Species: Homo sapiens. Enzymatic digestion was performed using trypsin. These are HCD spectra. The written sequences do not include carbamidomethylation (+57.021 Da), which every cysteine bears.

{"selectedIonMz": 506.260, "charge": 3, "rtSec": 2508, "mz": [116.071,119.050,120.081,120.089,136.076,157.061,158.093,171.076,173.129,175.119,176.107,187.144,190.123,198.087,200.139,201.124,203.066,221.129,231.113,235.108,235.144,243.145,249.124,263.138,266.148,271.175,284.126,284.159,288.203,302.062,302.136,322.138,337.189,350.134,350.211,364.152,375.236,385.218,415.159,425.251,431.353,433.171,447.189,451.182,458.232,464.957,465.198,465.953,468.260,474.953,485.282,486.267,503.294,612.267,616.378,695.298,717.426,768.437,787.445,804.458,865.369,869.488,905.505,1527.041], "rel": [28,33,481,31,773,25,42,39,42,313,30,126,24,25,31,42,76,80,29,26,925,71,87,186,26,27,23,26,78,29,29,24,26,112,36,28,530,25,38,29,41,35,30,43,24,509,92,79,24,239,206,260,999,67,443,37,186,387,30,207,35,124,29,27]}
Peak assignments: y1 175.119, y2 288.203, y3 375.236, y4 503.294, y5 616.378, y6 717.426, y7 804.458, y8 905.505, b2 263.138, b4 465.198, b5 612.267, y1-NH3 158.093, y2-NH3 271.175, y4-H2O 485.282, y4-NH3 486.267, y4-H2O^2 243.145, y6-H2O^2 350.211, b4-H2O 447.189, b6-H2O 695.298, a2 235.144, int SI-CO 173.129, int SI 201.124, int SD 203.066, int FT-CO 221.129, int FT-H2O 231.113, int FT 249.124, int VSD-H2O 284.126, int VSD 302.136, int SDF 350.134, int DFT 364.152, int SDFT 451.182, imm(F) 120.081, imm(Y) 136.076
Best candidate: YVSDFTSTLQSIR (secure, 99%)
PTMs: none
Monoisotopic mass: 1515.7569 Da
Protein's organism: Homo sapiens
Residues the ladder does not order: Y1-V2, S3-D4